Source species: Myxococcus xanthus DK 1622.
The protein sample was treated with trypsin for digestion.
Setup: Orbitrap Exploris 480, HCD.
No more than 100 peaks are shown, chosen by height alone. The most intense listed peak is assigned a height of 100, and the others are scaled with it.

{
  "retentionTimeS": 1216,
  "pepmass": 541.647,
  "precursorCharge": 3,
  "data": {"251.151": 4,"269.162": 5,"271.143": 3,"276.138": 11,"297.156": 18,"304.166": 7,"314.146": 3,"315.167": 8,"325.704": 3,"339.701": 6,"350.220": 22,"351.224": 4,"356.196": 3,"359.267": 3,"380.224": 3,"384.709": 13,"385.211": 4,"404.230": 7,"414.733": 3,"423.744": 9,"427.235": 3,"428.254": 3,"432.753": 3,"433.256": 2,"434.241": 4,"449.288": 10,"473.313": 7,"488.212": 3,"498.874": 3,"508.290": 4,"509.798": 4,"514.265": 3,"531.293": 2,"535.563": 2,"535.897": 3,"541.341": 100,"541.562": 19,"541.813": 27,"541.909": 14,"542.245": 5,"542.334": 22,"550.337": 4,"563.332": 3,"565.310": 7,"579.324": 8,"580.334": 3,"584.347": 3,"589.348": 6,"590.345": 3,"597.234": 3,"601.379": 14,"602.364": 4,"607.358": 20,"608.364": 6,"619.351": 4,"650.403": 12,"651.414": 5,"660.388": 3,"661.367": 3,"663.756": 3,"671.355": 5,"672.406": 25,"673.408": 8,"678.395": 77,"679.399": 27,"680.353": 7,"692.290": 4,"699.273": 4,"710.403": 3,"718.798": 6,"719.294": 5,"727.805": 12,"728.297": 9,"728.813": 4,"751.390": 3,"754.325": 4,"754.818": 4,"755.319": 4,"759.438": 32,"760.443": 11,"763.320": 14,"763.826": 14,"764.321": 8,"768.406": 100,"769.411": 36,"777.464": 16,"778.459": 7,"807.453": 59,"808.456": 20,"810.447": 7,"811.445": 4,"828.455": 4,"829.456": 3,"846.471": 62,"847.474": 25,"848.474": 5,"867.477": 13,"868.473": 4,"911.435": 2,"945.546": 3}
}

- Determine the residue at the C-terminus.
  Lysine (K)

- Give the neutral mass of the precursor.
  The calculation (m/z − 1.00728) × 3 returns 1621.919 Da.

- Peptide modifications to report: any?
  None to report.

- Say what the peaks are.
  359.267 y3; 473.313 y4; 672.406 y6; 759.438 y7; 380.224 y7++; 846.471 y8; 423.744 y8++; 945.546 y9; 350.220 b3; 449.288 b4; 550.337 b5; 607.358 b6; 678.395 b7; 339.701 b7++; 777.464 b8; 432.753 b9++; 584.347 y5-NH3; 828.455 y8-H2O; 414.733 y8-H2O++; 589.348 b6-H2O; 660.388 b7-H2O; 650.403 a7; 314.146 int. AQN; 315.167 int. GAVS; 356.196 int. QNI; 427.235 int. AQNI; 351.224 b3 isotope; 433.256 b9++ isotope; 608.364 b6 isotope; 673.408 y6 isotope; 679.399 b7 isotope; 760.443 y7 isotope; 829.456 y8-H2O isotope; 847.474 y8 isotope; 848.474 y8 2nd isotope

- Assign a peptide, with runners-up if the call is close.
  VHIVTGAVSSAQNIVK
Chance of being right: 99%
Other candidates: n/a

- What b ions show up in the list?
  b3, b4, b5, b6, b7, b8 and b9.

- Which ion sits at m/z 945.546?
  The ion y9 accounts for m/z 945.546: the last 9 residues (VSSAQNIVK), charge 1+.